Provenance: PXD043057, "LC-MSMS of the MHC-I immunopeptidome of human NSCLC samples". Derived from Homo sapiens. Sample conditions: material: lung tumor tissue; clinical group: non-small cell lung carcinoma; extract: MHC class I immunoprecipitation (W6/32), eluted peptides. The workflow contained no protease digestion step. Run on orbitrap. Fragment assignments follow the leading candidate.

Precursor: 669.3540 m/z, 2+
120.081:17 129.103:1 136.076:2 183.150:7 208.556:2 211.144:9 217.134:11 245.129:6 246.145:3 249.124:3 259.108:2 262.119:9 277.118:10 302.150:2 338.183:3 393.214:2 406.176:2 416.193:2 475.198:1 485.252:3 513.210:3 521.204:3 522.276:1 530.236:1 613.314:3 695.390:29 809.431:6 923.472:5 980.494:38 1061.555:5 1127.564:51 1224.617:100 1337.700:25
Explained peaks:
  338.183 y2 +RY
  485.252 y3 +F
  695.390 y5 +PI
  809.431 y6 +N
  923.472 y7 +N
  980.494 y8 +G
  1127.564 y9 +F
  1224.617 y10 +P
  211.144 b2 +IP
  183.150 a2
  1337.700 prec
  217.134 int. PF-CO
  245.129 int. PF
  302.150 int. PFG
  416.193 int. PFGN
  530.236 int. PFGNN
  120.081 imm F
  136.076 imm Y
Proposed peptides: {"IPFGNNPIFRY": "99%"}
Modifications: none
Calculated monoisotopic mass: 1336.6928 Da
Backbone bonds with an ion: 8 of 10
Protein: Delta(24)-sterol reductase (DHCR24, Q15392)
Position in protein: 343-353
Precursor neutral mass: 1336.693 Da